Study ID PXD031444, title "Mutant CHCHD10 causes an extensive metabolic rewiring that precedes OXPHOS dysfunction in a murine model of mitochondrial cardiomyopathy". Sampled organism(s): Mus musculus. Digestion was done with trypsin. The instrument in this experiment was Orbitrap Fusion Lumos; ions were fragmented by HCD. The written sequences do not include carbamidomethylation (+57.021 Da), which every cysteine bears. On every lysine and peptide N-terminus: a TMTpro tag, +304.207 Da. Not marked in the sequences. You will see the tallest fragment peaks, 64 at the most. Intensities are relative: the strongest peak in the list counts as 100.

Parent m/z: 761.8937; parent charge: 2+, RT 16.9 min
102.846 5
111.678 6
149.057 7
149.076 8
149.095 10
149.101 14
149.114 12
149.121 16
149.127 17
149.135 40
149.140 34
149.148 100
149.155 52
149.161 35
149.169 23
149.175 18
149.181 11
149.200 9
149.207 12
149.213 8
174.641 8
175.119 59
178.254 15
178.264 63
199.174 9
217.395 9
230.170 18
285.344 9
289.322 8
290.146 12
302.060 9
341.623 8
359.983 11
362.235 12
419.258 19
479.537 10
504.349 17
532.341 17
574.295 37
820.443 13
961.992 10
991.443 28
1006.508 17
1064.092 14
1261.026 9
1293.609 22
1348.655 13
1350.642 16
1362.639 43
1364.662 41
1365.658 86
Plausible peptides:
* GGISSGGEGVQDR: 0.99
Modifications: only the fixed ones; Chemical formula: C55[13C]7H104N18[15N]2O24; Calculated monoisotopic mass: 1521.7708 Da; Error: +1.4 ppm; Taxon: Mus musculus; Observed mass: 1521.773 Da
Peak assignments: 175.12 -> y1, 290.15 -> y2, 362.24 -> b1, 419.26 -> b2, 504.35 -> a3, 532.34 -> b3, 574.30 -> y5, 820.44 -> b7, 991.44 -> y10, 1006.51 -> b9, 1348.66 -> b12